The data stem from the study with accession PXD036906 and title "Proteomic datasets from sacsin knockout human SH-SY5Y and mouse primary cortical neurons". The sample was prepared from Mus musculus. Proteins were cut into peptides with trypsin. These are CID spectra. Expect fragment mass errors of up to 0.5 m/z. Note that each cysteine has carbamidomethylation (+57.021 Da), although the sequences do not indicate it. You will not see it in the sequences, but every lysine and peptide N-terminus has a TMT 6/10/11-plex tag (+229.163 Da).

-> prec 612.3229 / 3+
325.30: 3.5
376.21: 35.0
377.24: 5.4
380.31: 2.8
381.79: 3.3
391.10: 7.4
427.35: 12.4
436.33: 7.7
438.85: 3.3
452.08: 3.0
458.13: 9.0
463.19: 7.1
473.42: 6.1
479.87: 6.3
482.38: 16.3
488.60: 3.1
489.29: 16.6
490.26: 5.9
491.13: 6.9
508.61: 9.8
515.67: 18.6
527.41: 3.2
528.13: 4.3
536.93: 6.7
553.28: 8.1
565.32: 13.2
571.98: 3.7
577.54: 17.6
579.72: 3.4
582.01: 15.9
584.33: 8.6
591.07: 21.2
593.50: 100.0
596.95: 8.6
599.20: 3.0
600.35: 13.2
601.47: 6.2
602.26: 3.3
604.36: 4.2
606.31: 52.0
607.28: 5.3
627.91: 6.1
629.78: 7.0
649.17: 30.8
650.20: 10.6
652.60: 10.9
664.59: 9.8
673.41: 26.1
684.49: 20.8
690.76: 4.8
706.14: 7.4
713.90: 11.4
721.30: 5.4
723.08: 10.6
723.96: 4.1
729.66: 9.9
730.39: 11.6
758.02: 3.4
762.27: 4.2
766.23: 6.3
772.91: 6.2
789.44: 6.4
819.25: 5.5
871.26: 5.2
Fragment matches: y3 +SER (391.10), y5 +SV (577.54), b8++ (565.32), b10++ +ES (673.41), b11++ +V (723.08), b10-H2O++ (664.59), b11-H2O++ (713.90), prec-H2O+++ (606.31)
Putative peptide: LSQNACILESVSER
Conf.: strong, 90%
Calculated monoisotopic mass: 1833.9458 Da
Precursor mass error: +0.6 ppm
Bond coverage: 4 of 13
Observed mass: 1833.947 Da